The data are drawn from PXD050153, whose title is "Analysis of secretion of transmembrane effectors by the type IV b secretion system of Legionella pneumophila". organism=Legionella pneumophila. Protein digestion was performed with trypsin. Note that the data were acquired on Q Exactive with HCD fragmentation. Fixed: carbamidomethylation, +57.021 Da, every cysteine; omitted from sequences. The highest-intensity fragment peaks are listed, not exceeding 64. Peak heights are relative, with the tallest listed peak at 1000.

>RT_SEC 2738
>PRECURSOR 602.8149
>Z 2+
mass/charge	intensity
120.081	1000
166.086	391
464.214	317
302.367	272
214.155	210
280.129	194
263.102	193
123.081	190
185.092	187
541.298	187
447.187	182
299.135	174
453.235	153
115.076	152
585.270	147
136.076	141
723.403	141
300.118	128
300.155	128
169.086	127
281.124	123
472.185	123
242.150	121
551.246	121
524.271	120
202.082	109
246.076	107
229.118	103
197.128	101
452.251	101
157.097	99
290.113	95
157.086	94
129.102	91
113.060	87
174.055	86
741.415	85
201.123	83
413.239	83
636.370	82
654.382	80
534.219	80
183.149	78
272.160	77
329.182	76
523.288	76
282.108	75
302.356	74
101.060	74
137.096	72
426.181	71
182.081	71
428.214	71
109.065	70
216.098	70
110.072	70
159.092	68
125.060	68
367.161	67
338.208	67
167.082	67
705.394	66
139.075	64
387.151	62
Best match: QILDALSPSNF (prob. 0.99)
Chemical formula: C54H85N13O18
Error: +1.4 ppm
Explained intensity: 62%
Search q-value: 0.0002
Observed mass: 1203.615 Da
Order not fixed by the main ion series: Q1-I2, L3-A5
Marked peaks:
120.081 → F immonium
157.097 → int SP-CO
166.086 → y1
167.082 → int SP-H2O
185.092 → int SP
201.123 → int LS
202.082 → int SN
214.155 → a2
229.118 → int LD
242.150 → b2
263.102 → y2-NH3
272.160 → int ALS
280.129 → y2
281.124 → int PSN-H2O
299.135 → int PSN
300.155 → int LDA
338.208 → b3-NH3
367.161 → y3
413.239 → int ILDA
447.187 → y4-NH3
452.251 → b4-H2O
453.235 → b4-NH3
464.214 → y4
523.288 → b5-H2O
524.271 → b5-NH3
534.219 → y5-NH3
541.298 → b5
551.246 → y5
636.370 → b6-H2O
654.382 → b6
723.403 → b7-H2O
741.415 → b7